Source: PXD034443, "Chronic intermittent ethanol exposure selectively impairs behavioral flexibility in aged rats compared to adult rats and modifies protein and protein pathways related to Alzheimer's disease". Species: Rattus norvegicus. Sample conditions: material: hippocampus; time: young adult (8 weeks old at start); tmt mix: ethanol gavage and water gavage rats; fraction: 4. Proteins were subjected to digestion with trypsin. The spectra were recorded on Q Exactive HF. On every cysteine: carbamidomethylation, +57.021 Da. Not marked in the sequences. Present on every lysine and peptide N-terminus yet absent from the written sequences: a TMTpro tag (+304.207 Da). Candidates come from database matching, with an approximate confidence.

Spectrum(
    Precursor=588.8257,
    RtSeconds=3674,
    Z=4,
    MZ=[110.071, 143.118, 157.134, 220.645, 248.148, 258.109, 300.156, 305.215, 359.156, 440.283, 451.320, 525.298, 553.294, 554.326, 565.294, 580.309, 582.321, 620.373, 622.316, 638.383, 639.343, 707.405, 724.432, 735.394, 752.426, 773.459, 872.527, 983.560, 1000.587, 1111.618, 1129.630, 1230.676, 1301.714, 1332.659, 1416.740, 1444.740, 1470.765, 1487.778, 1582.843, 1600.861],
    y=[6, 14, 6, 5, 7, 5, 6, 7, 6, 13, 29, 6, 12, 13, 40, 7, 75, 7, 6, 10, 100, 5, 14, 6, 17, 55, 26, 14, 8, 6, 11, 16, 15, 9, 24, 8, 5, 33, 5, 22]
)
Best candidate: NYGILADATEQVGQHK
Posterior probability: 0.99
Next best: none close
Chemical formula: C91[13C]14H168N24[15N]4O32
Precursor error: +0.3 ppm
Matched intensity: 83%
Bonds covered: 12 of 15
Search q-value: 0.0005
Neutral mass: 2351.274 Da
Order taken from the database: N1-Y2, G13-H15
Assignments: [(451.320, "y1"), (773.459, "y4"), (872.527, "y5"), (1000.587, "y6"), (1129.630, "y7"), (1230.676, "y8"), (1301.714, "y9"), (1416.740, "y10"), (1487.778, "y11"), (1600.861, "y12"), (582.321, "b2"), (639.343, "b3"), (752.426, "b4"), (983.560, "y6-NH3"), (1111.618, "y7-H2O"), (1582.843, "y12-H2O"), (565.294, "b2-NH3"), (622.316, "b3-NH3"), (735.394, "b4-NH3"), (554.326, "a2"), (724.432, "a4"), (258.109, "EQ internal"), (300.156, "LAD internal"), (359.156, "TEQ internal"), (110.071, "imm. H"), (305.215, "whole tag")]